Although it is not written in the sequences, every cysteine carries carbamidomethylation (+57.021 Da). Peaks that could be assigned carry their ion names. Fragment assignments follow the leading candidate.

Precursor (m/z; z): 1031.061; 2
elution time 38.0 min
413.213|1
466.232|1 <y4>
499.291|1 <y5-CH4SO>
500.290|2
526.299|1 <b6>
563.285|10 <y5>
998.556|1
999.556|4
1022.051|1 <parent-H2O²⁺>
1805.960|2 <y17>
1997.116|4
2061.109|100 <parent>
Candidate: IAAAQAAGLFKDEIVPM[+15.9949]ATK (prob. 60%)
Measured neutral mass: 2060.107 Da

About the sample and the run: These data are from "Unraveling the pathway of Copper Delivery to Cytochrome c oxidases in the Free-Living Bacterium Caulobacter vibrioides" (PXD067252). Sample from Caulobacter vibrioides NA1000. Proteins were digested with trypsin. Mass spectrometer used: timsTOF Pro.